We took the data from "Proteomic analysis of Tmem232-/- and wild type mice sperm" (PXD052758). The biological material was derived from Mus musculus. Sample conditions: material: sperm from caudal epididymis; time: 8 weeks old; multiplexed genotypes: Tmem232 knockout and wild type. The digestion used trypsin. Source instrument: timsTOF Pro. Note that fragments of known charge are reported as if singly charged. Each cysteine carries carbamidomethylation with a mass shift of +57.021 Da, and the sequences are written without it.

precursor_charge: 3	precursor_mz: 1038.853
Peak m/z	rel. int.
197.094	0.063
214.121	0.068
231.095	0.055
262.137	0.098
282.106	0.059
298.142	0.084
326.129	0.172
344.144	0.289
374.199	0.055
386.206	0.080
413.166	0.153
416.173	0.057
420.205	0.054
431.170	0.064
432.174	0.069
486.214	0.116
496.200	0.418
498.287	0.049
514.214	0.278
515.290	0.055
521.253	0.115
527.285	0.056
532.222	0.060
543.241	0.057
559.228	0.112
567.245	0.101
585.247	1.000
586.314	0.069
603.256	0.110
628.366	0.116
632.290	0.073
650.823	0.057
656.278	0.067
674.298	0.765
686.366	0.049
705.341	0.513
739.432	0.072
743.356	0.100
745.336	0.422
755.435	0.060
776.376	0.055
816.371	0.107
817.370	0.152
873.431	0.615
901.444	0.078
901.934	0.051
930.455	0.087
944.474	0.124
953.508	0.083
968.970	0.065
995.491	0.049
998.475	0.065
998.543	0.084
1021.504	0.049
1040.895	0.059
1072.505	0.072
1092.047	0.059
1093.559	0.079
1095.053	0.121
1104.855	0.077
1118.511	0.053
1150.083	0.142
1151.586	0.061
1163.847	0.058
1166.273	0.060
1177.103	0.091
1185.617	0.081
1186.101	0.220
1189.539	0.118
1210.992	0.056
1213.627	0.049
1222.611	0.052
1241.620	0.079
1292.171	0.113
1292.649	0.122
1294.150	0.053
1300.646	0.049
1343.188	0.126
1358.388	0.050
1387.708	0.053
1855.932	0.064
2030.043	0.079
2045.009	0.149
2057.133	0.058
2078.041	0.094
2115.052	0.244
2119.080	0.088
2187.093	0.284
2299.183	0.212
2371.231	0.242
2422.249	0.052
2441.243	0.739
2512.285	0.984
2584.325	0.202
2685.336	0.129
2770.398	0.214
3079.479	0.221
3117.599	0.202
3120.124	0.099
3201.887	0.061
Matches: {"(+42.01)-ATESTAAAAIAAELVSADKIEDAPAPSTSADK": "confident, 99%"}
Mods: acetylation on the N-terminus
Elemental formula: C131H216N34O53
Calculated monoisotopic mass: 3113.5252 Da
Matched intensity: 54%
Backbone bonds with an ion: 17 of 31
Protein match: Nuclear autoantigenic sperm protein (Nasp, Q99MD9)
Protein positions: 2-33
Order not fixed by the main ion series: A1-E3, A12-L14, V15-D22, P26-S27, S29-A30, D31-K32
Marked peaks: b2-H2O (197.094); y2 (262.137); b3-H2O (326.129); b3 (344.144); b4-H2O (413.166); y4 (420.205); b4 (431.170); b5-H2O (514.214); y5 (521.253); b5 (532.222); b6-H2O (585.247); b6 (603.256); b7-H2O (656.278); b7 (674.298); y7 (705.341); b8 (745.336); y8 (776.376); b9 (816.371); y9 (873.431); y18^2 (901.444); y10 (944.474); y22^2 (1093.559); y23^2 (1150.083); y24-NH3^2 (1177.103); y24^2 (1185.617); y27^2 (1292.171); y21 (2115.052); y23 (2299.183); y25 (2441.243); y26 (2512.285)